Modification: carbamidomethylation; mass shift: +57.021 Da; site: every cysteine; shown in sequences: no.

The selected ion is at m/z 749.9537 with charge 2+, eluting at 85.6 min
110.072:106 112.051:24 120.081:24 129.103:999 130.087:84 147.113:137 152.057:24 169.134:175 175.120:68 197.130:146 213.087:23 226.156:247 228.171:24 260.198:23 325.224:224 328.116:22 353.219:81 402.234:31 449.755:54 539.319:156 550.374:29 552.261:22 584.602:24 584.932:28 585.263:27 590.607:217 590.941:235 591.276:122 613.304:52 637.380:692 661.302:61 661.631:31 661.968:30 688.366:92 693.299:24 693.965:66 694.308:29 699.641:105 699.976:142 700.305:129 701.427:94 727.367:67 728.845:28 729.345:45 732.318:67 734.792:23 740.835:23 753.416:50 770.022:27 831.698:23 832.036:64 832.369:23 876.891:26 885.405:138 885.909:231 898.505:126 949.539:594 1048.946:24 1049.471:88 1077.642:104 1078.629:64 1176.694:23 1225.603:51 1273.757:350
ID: PKPVKPVTFSTGIK (confidence 99%)
PTMs: none
Calculated monoisotopic mass: 1497.8919 Da
Error: +0.6 ppm
Explained intensity: 53%
Backbone bonds with an ion: 8 of 13
Protein: CDK-activating kinase assembly factor MAT1 (MNAT1, P51948)
Residues: 215-228
Taxon: Homo sapiens
Observed mass: 1497.893 Da
Assigned peaks:
120.081  imm. F
129.103  y1-H2O
130.087  y1-NH3
147.113  y1
226.156  b2
260.198  y2
325.224  int. KPV
539.319  y10(2+)
550.374  b5
637.380  y12(2+)
701.427  y13(2+)
753.416  y7
949.539  y9
1077.642  y10
1176.694  y11
1273.757  y12

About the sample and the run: Sampled organism(s): Homo sapiens. Conditions of this sample: material: cells; extract: HLA class I bound peptides (immunoprecipitation); fraction: SCX fraction 3. The data were collected using HCD fragmentation.